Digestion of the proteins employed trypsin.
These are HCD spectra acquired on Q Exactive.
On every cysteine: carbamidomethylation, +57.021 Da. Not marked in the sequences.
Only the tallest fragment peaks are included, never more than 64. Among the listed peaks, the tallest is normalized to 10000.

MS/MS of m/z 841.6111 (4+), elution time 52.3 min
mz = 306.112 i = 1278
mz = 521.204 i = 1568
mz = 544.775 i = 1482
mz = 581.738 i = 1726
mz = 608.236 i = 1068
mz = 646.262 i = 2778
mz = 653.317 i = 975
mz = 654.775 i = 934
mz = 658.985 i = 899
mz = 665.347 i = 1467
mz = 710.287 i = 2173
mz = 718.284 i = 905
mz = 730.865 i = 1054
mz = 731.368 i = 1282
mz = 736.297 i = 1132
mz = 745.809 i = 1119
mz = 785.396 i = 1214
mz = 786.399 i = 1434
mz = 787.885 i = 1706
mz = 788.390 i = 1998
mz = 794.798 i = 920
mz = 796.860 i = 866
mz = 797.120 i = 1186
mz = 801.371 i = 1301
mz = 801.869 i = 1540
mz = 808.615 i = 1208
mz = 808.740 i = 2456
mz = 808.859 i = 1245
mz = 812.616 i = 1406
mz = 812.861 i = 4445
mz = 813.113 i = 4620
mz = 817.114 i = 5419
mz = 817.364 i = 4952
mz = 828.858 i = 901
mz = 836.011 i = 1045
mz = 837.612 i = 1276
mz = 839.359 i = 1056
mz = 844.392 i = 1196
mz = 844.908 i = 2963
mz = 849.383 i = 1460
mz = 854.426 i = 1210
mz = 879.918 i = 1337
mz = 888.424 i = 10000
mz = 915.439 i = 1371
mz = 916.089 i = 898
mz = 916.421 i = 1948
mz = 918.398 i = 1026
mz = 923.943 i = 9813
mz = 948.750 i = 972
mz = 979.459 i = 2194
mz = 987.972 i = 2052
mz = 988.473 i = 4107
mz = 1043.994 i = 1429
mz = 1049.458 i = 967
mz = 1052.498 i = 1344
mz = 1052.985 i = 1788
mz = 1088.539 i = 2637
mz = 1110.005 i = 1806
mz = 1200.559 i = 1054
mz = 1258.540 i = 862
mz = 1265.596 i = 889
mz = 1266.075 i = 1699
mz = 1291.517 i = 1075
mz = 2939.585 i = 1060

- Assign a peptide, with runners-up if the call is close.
  M[Oxidation]ASSQSQLS[Phospho]EDEQASNNMIQPHHHQASFK
Assignment confidence: near certain

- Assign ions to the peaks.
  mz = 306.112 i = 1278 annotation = b_3
mz = 521.204 i = 1568 annotation = b_5
mz = 544.775 i = 1482 annotation = y_9^2+
mz = 581.738 i = 1726 annotation = unknown
mz = 608.236 i = 1068 annotation = b_6
mz = 646.262 i = 2778 annotation = unknown
mz = 653.317 i = 975 annotation = unknown
mz = 654.775 i = 934 annotation = unknown
mz = 658.985 i = 899 annotation = y_17^3+
mz = 665.347 i = 1467 annotation = y_11^2+
mz = 710.287 i = 2173 annotation = unknown
mz = 718.284 i = 905 annotation = b_7-18
mz = 730.865 i = 1054 annotation = y_12^2+
mz = 731.368 i = 1282 annotation = y_12^2+ M+1
mz = 736.297 i = 1132 annotation = b_7
mz = 745.809 i = 1119 annotation = unknown
mz = 785.396 i = 1214 annotation = unknown
mz = 786.399 i = 1434 annotation = unknown
mz = 787.885 i = 1706 annotation = y_13^2+
mz = 788.390 i = 1998 annotation = y_13^2+ M+1
mz = 794.798 i = 920 annotation = unknown
mz = 796.860 i = 866 annotation = unknown
mz = 797.120 i = 1186 annotation = unknown
mz = 801.371 i = 1301 annotation = unknown
mz = 801.869 i = 1540 annotation = unknown
mz = 808.615 i = 1208 annotation = unknown
mz = 808.740 i = 2456 annotation = unknown
mz = 808.859 i = 1245 annotation = unknown
mz = 812.616 i = 1406 annotation = unknown
mz = 812.861 i = 4445 annotation = unknown
mz = 813.113 i = 4620 annotation = unknown
mz = 817.114 i = 5419 annotation = parent-98^4+
mz = 817.364 i = 4952 annotation = parent-98^4+ M+1
mz = 828.858 i = 901 annotation = unknown
mz = 836.011 i = 1045 annotation = unknown
mz = 837.612 i = 1276 annotation = unknown
mz = 839.359 i = 1056 annotation = unknown
mz = 844.392 i = 1196 annotation = unknown
mz = 844.908 i = 2963 annotation = y_14^2+
mz = 849.383 i = 1460 annotation = b_8
mz = 854.426 i = 1210 annotation = y_7
mz = 879.918 i = 1337 annotation = y_15-17^2+
mz = 888.424 i = 10000 annotation = y_15^2+
mz = 915.439 i = 1371 annotation = y_16-17^2+
mz = 916.089 i = 898 annotation = unknown
mz = 916.421 i = 1948 annotation = unknown
mz = 918.398 i = 1026 annotation = b_9-98
mz = 923.943 i = 9813 annotation = y_16^2+
mz = 948.750 i = 972 annotation = unknown
mz = 979.459 i = 2194 annotation = y_17-17^2+
mz = 987.972 i = 2052 annotation = y_17^2+
mz = 988.473 i = 4107 annotation = y_17^2+ M+1
mz = 1043.994 i = 1429 annotation = unknown
mz = 1049.458 i = 967 annotation = unknown
mz = 1052.498 i = 1344 annotation = y_18^2+
mz = 1052.985 i = 1788 annotation = unknown
mz = 1088.539 i = 2637 annotation = y_9
mz = 1110.005 i = 1806 annotation = y_19^2+
mz = 1200.559 i = 1054 annotation = unknown
mz = 1258.540 i = 862 annotation = unknown
mz = 1265.596 i = 889 annotation = unknown
mz = 1266.075 i = 1699 annotation = unknown
mz = 1291.517 i = 1075 annotation = b_12-98
mz = 2939.585 i = 1060 annotation = unknown

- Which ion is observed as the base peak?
  The signal at m/z 888.424 is annotated y_15^2+: the last 15 residues (SNNMIQPHHHQASFK), charge 2+.

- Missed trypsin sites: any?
  There are none.

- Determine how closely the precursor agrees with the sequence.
  Theory gives m/z 841.6093; the error is then +2.1 ppm.